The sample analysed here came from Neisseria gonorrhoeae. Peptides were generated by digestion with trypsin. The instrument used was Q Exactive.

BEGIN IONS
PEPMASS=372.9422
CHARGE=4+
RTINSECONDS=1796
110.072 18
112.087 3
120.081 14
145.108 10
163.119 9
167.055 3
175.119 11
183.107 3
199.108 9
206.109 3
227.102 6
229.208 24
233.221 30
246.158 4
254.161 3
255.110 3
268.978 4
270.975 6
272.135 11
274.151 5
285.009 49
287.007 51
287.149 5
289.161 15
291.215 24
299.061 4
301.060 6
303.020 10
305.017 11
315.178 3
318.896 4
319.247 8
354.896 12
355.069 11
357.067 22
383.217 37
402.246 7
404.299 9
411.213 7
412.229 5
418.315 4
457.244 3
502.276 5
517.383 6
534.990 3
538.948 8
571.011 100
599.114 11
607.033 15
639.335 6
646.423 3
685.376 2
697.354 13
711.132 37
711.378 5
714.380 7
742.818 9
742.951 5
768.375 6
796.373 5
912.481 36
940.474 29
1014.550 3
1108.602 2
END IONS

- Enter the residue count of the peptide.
  Length: 10 residues.

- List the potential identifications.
  [iTRAQ4plex]-EHFRPEM[Oxidation]INR
Confidence in the match: secure, 99%

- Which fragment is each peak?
  175.119 is y1+; 289.161 is y2+; 402.246 is y3+; 274.151 is b1+; 411.213 is b2+; 206.109 is b2++; 714.380 is b4+; 940.474 is b6+; 272.135 is y2-NH3+; 711.378 is y6-CH4SO+; 1014.550 is y8-CH4SO+; 697.354 is b4-NH3+; 246.158 is a1+; 383.217 is a2+; 912.481 is a6+; 110.072 is Imm-H; 112.087 is Imm-R-NH3; 120.081 is Imm-F; 145.108 is whole tag

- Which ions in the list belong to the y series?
  y1, y2 and y3.

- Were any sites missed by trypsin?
  Zero.